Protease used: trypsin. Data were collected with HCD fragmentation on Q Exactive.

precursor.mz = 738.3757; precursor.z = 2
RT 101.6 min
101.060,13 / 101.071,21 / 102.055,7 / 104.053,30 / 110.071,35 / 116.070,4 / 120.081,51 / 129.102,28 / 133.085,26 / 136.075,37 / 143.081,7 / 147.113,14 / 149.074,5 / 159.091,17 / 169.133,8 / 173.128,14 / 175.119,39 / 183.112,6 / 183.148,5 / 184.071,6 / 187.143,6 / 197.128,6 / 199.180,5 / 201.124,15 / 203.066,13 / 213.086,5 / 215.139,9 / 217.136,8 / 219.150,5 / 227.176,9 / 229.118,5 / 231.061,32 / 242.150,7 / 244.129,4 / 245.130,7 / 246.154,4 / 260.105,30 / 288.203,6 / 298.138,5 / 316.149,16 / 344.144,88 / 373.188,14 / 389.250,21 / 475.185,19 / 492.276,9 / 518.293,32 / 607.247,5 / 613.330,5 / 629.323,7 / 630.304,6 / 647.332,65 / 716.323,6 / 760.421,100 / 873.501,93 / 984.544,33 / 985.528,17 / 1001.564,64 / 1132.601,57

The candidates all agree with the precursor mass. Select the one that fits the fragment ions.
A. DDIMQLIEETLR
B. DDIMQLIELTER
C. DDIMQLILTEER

A = DDIMQLIEETLR. b and y ions that find a matching peak: 13 for A, 11 for B and 10 for C.

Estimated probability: 99%
Annotated peaks: 101.071 = imm Q, 102.055 = imm E, 104.053 = imm M, 175.119 = y1, 187.143 = internal-TL-CO, 197.128 = internal-TL-H2O, 199.180 = internal-LI-CO, 201.124 = internal-DI-CO, 203.066 = a2, 215.139 = internal-TL, 217.136 = internal-IM-CO, 227.176 = internal-LI, 229.118 = internal-DI, 231.061 = b2, 242.150 = internal-QL, 245.130 = internal-IM, 260.105 = internal-MQ, 288.203 = y2, 316.149 = a3, 344.144 = b3, 373.188 = internal-IMQ, 389.250 = y3, 475.185 = b4, 492.276 = y8-H2O++, 518.293 = y4, 629.323 = y5-H2O, 630.304 = y5-NH3, 647.332 = y5, 716.323 = b6, 760.421 = y6, 873.501 = y7, 984.544 = y8-NH3, 1001.564 = y8, 1132.601 = y9